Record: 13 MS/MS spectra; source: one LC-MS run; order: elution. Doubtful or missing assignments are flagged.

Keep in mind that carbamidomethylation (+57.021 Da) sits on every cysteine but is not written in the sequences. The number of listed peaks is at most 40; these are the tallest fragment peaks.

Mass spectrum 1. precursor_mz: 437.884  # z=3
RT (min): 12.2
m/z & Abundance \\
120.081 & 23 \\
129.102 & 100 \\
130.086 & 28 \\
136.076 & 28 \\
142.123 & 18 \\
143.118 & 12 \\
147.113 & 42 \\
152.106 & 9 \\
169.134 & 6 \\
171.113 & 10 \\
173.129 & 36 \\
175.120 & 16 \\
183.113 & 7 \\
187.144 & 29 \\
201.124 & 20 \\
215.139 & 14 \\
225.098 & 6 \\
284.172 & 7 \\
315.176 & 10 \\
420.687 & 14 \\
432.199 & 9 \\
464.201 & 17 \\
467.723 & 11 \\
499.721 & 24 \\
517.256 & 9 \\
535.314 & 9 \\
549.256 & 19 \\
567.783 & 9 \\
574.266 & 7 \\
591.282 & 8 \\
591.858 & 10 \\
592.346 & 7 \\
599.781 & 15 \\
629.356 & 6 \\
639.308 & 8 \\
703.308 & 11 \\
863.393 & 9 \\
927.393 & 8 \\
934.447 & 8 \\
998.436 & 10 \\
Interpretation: LTVASHEE[Methyl]M[Oxidation]HK
Probability: 85%
Close rivals: none
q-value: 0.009
Precursor neutral mass: 1310.630 Da
Residues whose order the peaks leave open: E8-M9
Fragment assignments: 147.113 -> y1+, 284.172 -> y2+, 574.266 -> y4+, 703.308 -> y5+, 420.687 -> y6++, 927.393 -> y7+, 464.201 -> y7++, 998.436 -> y8+, 499.721 -> y8++, 549.256 -> y9++, 599.781 -> y10++, 215.139 -> b2+, 129.102 -> y1-H2O+, 130.086 -> y1-NH3+, 639.308 -> y5-CH4SO+, 467.723 -> y8-CH4SO++, 517.256 -> y9-CH4SO++, 567.783 -> y10-CH4SO++, 187.144 -> a2+

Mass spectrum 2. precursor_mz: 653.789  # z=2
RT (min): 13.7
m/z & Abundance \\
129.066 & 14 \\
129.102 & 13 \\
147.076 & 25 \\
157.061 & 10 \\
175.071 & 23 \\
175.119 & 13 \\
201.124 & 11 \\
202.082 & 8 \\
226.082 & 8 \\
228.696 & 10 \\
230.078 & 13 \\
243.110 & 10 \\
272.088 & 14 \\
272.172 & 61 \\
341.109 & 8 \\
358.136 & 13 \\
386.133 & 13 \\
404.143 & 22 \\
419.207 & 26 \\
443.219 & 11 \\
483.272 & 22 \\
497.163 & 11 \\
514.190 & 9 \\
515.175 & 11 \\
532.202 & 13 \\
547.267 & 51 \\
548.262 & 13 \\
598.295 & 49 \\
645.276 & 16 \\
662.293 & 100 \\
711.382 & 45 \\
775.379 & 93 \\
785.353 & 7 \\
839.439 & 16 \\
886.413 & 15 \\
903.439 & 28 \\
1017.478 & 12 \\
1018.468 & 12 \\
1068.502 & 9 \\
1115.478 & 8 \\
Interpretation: SSN[Deamidated]NQLDQM[Oxidation]PR
Probability: 90%
Close rivals: SSNN[Deamidated]QLDQM[Oxidation]PR (5%)
The fragments leave the site open.
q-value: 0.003
Precursor neutral mass: 1305.563 Da
Residues whose order the peaks leave open: none
Fragment assignments, assuming the first: 175.119 -> y1+, 272.172 -> y2+, 419.207 -> y3+, 547.267 -> y4+, 662.293 -> y5+, 775.379 -> y6+, 903.439 -> y7+, 1017.478 -> y8+, 175.071 -> b2+, 404.143 -> b4+, 532.202 -> b5+, 645.276 -> b6+, 598.295 -> y5-CH4SO+, 711.382 -> y6-CH4SO+, 839.439 -> y7-CH4SO+, 886.413 -> y7-NH3+, 443.219 -> y7-H2O++, 1068.502 -> y9-CH4SO+, 1115.478 -> y9-NH3+, 157.061 -> b2-H2O+, 272.088 -> b3-H2O+, 386.133 -> b4-H2O+, 514.190 -> b5-H2O+, 515.175 -> b5-NH3+, 147.076 -> a2+, 202.082 -> internal N[Deamidated]N-CO, 230.078 -> internal N[Deamidated]N, 243.110 -> internal NQ, 358.136 -> internal N[Deamidated]NQ

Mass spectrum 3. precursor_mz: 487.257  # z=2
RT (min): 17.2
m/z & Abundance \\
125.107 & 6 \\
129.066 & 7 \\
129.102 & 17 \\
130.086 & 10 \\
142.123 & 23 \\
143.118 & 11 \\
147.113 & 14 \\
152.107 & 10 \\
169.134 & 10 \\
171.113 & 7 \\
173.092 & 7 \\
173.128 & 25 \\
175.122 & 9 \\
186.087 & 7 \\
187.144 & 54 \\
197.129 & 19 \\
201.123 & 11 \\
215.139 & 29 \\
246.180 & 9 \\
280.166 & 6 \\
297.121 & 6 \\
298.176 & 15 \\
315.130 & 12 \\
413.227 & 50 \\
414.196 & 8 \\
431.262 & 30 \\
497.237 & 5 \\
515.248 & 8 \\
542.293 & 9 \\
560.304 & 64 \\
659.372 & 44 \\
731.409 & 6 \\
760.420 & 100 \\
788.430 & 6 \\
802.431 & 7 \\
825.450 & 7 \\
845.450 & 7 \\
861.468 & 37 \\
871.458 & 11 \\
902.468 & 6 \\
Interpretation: AGGGSDQIIR
Probability: 85%
Close rivals: none
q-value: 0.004
Precursor neutral mass: 972.499 Da
Residues whose order the peaks leave open: S5-I9
Fragment assignments: 175.122 -> y1+, 731.409 -> y6+, 788.430 -> y7+, 845.450 -> y8+, 902.468 -> y9+, 129.066 -> b2+, 186.087 -> b3+

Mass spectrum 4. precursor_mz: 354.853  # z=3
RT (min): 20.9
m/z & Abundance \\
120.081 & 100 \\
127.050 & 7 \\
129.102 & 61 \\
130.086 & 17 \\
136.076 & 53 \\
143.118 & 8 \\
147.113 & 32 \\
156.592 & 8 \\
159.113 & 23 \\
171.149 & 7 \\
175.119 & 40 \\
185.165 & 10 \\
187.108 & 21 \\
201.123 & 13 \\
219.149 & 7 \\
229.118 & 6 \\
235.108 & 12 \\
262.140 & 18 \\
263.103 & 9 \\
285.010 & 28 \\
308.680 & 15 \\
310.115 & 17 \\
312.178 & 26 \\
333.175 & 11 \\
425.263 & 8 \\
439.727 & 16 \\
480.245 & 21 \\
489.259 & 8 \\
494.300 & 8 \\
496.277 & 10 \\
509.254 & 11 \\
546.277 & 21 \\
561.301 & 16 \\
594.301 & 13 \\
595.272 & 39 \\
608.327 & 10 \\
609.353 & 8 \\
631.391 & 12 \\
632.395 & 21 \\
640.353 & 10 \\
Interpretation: GDHITNLHR
Probability: 70%
Close rivals: none
Precursor neutral mass: 1061.537 Da
Fragment assignments: 175.119 -> y1+, 312.178 -> y2+, 156.592 -> y2++, 425.263 -> y3+, 640.353 -> y5+, 310.115 -> b3+

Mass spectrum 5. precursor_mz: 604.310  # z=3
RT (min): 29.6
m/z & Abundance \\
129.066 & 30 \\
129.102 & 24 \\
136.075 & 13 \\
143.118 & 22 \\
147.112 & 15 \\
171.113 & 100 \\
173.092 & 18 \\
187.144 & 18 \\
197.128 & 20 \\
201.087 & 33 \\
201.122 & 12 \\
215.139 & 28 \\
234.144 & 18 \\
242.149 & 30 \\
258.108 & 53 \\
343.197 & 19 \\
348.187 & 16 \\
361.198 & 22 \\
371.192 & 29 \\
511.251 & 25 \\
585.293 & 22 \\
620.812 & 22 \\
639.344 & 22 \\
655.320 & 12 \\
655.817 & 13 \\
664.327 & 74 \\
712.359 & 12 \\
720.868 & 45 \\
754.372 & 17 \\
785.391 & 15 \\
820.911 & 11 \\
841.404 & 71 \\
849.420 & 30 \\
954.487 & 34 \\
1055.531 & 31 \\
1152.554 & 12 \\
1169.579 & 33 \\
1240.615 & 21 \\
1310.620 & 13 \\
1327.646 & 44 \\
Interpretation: LGAELSANTLSDKYNSK
Probability: 75%
Close rivals: none
Precursor neutral mass: 1809.908 Da
Fragment assignments: 147.112 -> y1+, 234.144 -> y2+, 348.187 -> y3+, 511.251 -> y4+, 639.344 -> y5+, 754.372 -> y6+, 841.404 -> y7+, 954.487 -> y8+, 1055.531 -> y9+, 1169.579 -> y10+, 585.293 -> y10++, 1240.615 -> y11+, 620.812 -> y11++, 1327.646 -> y12+, 664.327 -> y12++, 720.868 -> y13++, 785.391 -> y14++, 820.911 -> y15++, 849.420 -> y16++, 171.113 -> b2+, 242.149 -> b3+, 371.192 -> b4+, 129.102 -> y1-H2O+, 1152.554 -> y10-NH3+, 1310.620 -> y12-NH3+, 655.320 -> y12-H2O++, 655.817 -> y12-NH3++, 712.359 -> y13-NH3++, 143.118 -> a2+, 343.197 -> a4+, 129.066 -> internal GA, 173.092 -> internal AE-CO, 187.144 -> internal TL-CO, 197.128 -> internal TL-H2O, 201.087 -> internal AE, 201.122 -> internal LS, 215.139 -> internal TL, 258.108 -> internal GAE, 136.075 -> Y immonium

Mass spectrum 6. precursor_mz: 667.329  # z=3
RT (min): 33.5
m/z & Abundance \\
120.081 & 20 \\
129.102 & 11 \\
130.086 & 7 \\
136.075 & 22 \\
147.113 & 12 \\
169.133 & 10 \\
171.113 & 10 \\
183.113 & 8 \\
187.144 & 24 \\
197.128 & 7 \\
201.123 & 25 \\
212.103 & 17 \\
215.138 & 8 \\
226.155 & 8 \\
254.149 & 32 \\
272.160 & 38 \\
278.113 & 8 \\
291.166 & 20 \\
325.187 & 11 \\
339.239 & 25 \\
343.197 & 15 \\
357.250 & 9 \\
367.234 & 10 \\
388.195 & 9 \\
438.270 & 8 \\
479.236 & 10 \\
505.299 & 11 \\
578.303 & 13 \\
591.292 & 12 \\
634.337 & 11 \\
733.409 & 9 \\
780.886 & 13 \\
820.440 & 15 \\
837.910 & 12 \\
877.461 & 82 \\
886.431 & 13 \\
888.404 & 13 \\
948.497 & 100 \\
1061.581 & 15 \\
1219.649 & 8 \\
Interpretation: HVANGVQSAFVYDNSYVK picked at isotope +2
Probability: 60%
Close rivals: none
Precursor neutral mass: 1998.965 Da (M+2 peak)
Fragment assignments: 147.113 -> y1+, 888.404 -> y7+, 479.236 -> b5+, 578.303 -> b6+, 129.102 -> y1-H2O+, 130.086 -> y1-NH3+, 388.195 -> b8-H2O++, 120.081 -> F immonium, 136.075 -> Y immonium

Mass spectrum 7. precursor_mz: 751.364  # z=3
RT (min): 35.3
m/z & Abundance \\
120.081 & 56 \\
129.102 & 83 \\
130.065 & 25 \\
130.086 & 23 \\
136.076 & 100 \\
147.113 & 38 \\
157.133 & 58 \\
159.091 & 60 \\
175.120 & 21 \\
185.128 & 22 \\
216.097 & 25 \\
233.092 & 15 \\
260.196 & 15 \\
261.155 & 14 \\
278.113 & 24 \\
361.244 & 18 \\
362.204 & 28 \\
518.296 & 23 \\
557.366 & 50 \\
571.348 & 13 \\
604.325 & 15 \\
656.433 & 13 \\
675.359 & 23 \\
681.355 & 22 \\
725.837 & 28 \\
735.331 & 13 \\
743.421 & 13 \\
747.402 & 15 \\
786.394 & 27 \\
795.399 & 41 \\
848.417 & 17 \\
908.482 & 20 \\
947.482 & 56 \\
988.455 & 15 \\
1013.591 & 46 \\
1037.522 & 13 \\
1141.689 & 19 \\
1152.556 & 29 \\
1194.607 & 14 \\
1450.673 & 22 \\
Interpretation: AITTDALDPEAAAEDYKEAEK picked at isotope +1
Probability: 65%
Close rivals: none
Precursor neutral mass: 2251.070 Da (M+1 peak)
Fragment assignments: 147.113 -> y1+, 604.325 -> y5+, 1450.673 -> y13+, 725.837 -> y13++, 185.128 -> b2+, 988.455 -> b19++, 129.102 -> y1-H2O+, 130.086 -> y1-NH3+, 157.133 -> a2+, 136.076 -> Y immonium

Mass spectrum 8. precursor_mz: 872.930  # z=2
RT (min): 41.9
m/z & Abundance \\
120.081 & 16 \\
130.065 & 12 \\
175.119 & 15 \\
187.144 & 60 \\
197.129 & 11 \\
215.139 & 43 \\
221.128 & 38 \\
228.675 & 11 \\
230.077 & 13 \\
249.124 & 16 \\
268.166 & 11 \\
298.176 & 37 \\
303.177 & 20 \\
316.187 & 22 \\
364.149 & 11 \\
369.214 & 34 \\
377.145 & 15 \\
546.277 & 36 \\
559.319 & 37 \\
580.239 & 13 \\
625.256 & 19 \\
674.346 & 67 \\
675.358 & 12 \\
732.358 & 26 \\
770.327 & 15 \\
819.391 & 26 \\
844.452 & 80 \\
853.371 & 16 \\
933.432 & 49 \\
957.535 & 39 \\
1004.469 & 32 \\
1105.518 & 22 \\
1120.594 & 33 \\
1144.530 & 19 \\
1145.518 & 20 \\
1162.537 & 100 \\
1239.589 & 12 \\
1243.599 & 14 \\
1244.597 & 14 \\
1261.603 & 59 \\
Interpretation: TFDNFYIGIN[Deamidated]GGAQVK
Probability: 90%
Close rivals: none
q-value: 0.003
Precursor neutral mass: 1743.845 Da
Residues whose order the peaks leave open: T1-F2, N4-F5, G8-I9, G11-K16
Fragment assignments: 559.319 -> y6+, 674.346 -> y7+, 844.452 -> y9+, 957.535 -> y10+, 1120.594 -> y11+, 249.124 -> b2+, 364.149 -> b3+, 625.256 -> b5+, 221.128 -> a2+, 230.077 -> internal N[Deamidated]GG, 377.145 -> internal FDN, 120.081 -> F immonium

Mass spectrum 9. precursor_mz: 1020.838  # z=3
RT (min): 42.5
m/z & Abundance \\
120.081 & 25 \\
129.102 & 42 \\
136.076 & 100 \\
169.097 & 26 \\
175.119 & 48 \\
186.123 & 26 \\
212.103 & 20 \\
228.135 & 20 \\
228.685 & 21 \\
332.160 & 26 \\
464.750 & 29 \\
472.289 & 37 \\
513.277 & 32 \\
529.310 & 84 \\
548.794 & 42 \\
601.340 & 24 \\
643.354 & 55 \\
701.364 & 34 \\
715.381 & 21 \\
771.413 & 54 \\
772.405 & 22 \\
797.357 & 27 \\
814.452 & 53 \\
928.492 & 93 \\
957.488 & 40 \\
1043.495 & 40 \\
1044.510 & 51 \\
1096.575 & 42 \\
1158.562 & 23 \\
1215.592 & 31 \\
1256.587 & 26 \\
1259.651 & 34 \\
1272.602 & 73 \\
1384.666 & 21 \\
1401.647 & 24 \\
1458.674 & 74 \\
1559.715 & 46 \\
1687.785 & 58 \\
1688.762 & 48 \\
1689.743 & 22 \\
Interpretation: NVKDMLINPAYLGATGEGGNSWQNGPSLR picked at isotope +1
Probability: 99%
Close rivals: none
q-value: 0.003
Precursor neutral mass: 3059.492 Da (M+1 peak)
Residues whose order the peaks leave open: N1-L6, P26-L28
Fragment assignments: 175.119 -> y1+, 472.289 -> y4+, 529.310 -> y5+, 643.354 -> y6+, 771.413 -> y7+, 957.488 -> y8+, 1044.510 -> y9+, 1158.562 -> y10+, 1215.592 -> y11+, 1272.602 -> y12+, 1401.647 -> y13+, 1458.674 -> y14+, 1559.715 -> y15+, 1687.785 -> y17+, 701.364 -> b6+, 814.452 -> b7+, 928.492 -> b8+, 464.750 -> b8++, 513.277 -> b9++, 1096.575 -> b10+, 548.794 -> b10++, 1259.651 -> b11+, 715.381 -> b13++, 228.135 -> y4-NH3++, 1043.495 -> b21-NH3++, 186.123 -> a2+, 169.097 -> internal PA, 212.103 -> internal NP, 332.160 -> internal PAY, 136.076 -> Y immonium

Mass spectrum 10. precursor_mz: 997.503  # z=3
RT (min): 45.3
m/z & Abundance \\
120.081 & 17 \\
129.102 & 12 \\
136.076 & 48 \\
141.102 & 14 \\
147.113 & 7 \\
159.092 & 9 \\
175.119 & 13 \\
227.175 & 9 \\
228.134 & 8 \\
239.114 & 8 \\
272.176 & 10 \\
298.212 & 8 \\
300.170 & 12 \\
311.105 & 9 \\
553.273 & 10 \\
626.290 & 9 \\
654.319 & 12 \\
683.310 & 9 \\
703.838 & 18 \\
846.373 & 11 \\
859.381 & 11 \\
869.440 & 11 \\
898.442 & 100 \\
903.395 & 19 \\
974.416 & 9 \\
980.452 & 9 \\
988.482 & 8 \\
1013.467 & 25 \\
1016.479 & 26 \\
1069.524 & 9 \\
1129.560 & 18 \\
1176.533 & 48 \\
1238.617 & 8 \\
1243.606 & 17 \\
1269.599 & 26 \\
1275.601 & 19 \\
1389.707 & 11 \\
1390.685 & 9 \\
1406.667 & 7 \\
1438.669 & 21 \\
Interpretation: LWTNGPIAAELQQGLQPVVDHATCSQR picked at isotope +1
Probability: 45%
Close rivals: none
Precursor neutral mass: 2989.487 Da (M+1 peak)
Fragment assignments: 175.119 -> y1+, 859.381 -> y7+, 974.416 -> y8+, 1269.599 -> y11+, 300.170 -> b2+, 626.290 -> y11-H2O++, 272.176 -> a2+, 159.092 -> W immonium

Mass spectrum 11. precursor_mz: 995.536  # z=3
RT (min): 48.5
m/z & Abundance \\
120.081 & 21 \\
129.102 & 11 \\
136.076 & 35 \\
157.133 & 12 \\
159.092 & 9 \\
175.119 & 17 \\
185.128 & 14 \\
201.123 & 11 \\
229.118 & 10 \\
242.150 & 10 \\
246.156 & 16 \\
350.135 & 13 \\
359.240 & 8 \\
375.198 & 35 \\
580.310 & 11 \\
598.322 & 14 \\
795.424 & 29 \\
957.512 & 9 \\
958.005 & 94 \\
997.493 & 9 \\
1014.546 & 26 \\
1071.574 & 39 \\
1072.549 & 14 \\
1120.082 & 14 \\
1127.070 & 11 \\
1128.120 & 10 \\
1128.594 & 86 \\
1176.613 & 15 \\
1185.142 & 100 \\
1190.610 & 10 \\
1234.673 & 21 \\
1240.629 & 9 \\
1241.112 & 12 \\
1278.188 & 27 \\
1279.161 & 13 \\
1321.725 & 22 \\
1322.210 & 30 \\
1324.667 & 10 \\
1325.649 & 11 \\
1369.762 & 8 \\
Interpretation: LAGTSSVINNLPLDVVAATFNLQRN[Deamidated]EAR
Probability: 45%
Close rivals: LAGTSSVINNLPLDVVAATFN[Deamidated]LQRNEAR (35%)
The fragments leave the site open.
Precursor neutral mass: 2983.586 Da
Fragment assignments, assuming the first: 175.119 -> y1+, 246.156 -> y2+, 375.198 -> y3+, 795.424 -> y14++, 958.005 -> y17++, 1014.546 -> y18++, 1071.574 -> y19++, 1128.594 -> y20++, 1185.142 -> y21++, 1234.673 -> y22++, 1278.188 -> y23++, 185.128 -> b2+, 242.150 -> b3+, 957.512 -> b10+, 1120.082 -> y20-NH3++, 1176.613 -> y21-NH3++, 598.322 -> b7-H2O+, 157.133 -> a2+, 201.123 -> internal LD-CO, 229.118 -> internal LD, 120.081 -> F immonium

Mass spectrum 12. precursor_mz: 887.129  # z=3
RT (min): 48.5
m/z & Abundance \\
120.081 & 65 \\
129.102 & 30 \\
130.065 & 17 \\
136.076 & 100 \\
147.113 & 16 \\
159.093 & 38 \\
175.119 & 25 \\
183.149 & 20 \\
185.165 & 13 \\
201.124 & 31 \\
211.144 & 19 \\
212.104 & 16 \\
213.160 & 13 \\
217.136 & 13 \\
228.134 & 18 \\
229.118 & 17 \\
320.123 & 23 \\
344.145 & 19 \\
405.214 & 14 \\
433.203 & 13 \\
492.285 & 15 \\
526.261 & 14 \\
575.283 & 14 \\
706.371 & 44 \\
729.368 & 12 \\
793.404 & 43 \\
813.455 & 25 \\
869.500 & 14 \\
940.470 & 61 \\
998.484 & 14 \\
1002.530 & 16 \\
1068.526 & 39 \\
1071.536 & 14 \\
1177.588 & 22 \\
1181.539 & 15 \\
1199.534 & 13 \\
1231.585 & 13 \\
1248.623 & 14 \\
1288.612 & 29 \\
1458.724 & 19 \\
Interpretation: FGDLLSPNLQLGLGYQFSPVFGMR picked at isotope +3
Probability: 90%
Close rivals: none
Precursor neutral mass: 2658.365 Da (M+3 peak)
Residues whose order the peaks leave open: F1-D3, L5-L11, G12-L13, P19-M23
Fragment assignments: 175.119 -> y1+, 706.371 -> y6+, 793.404 -> y7+, 940.470 -> y8+, 1068.526 -> y9+, 1231.585 -> y10+, 1288.612 -> y11+, 1458.724 -> y13+, 320.123 -> b3+, 433.203 -> b4+, 526.261 -> y9-NH3++, 405.214 -> a4+, 201.124 -> internal LS, 212.104 -> internal PN, 228.134 -> internal NL, 229.118 -> internal DL, 120.081 -> F immonium, 136.076 -> Y immonium

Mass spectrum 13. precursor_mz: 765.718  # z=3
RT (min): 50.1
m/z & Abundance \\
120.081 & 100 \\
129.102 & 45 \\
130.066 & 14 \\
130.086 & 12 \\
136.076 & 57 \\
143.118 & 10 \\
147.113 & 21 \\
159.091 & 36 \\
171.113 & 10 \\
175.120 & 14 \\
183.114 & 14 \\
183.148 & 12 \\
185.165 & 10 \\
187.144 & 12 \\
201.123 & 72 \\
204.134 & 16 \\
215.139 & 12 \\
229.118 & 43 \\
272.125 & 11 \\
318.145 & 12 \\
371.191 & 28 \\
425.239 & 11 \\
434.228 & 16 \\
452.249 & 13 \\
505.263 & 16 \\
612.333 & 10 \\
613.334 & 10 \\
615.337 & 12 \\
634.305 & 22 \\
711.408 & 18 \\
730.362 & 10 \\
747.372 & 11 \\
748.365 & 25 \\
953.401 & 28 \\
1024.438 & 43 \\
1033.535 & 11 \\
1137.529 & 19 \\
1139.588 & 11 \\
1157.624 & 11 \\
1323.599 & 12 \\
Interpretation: EVLTTALDKWIAGMMEATEGK picked at isotope +1
Probability: 99%
Close rivals: none
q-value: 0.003
Precursor neutral mass: 2294.132 Da (M+1 peak)
Residues whose order the peaks leave open: E1-V2, L3-A6, L7-K9, G13-M15, T18-E19
Fragment assignments: 147.113 -> y1+, 204.134 -> y2+, 434.228 -> y4+, 505.263 -> y5+, 634.305 -> y6+, 953.401 -> y9+, 1024.438 -> y10+, 1137.529 -> y11+, 1323.599 -> y12+, 1033.535 -> y19++, 229.118 -> b2+, 615.337 -> b6+, 1157.624 -> b10+, 129.102 -> y1-H2O+, 130.086 -> y1-NH3+, 425.239 -> b4-H2O+, 201.123 -> a2+, 187.144 -> internal LT-CO, 215.139 -> internal LT, 159.091 -> W immonium

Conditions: For digestion, trypsin was used. The fragmentation method was HCD, and the measurements were made on Q Exactive HF.